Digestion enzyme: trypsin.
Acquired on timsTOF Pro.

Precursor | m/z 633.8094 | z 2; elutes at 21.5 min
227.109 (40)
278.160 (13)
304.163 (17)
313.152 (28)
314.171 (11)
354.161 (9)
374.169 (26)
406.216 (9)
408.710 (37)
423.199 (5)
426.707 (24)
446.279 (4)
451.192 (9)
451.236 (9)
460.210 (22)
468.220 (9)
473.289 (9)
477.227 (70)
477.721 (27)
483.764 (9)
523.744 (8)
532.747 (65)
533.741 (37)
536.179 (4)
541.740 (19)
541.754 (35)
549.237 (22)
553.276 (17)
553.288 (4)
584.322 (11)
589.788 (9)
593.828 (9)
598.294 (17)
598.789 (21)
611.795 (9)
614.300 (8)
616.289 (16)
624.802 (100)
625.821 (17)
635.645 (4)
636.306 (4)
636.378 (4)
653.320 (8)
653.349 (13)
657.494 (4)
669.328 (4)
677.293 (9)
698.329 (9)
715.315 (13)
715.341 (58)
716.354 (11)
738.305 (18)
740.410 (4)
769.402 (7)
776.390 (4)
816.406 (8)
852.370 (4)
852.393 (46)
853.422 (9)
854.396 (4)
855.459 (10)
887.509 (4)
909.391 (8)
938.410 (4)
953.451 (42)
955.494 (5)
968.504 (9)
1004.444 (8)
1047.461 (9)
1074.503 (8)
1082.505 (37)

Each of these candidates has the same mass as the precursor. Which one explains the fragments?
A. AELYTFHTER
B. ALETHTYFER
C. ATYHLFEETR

Choice B (ALETHTYFER). Matched fragment ions of the b and y series: 5 for A, 13 for B and 1 for C.

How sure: 99%
Ion assignments: 304.163 [y2]; 314.171 [b3]; 426.707 [y6^2]; 451.236 [y3]; 468.220 [y7-H2O^2]; 477.227 [y7^2]; 532.747 [y8-H2O^2]; 541.754 [y8^2]; 589.788 [y9-NH3^2]; 598.294 [y9^2]; 614.300 [y4]; 624.802 [p-H2O^2]; 653.320 [b6]; 715.341 [y5]; 852.393 [y6]; 953.451 [y7]; 1074.503 [b9-H2O]; 1082.505 [y8]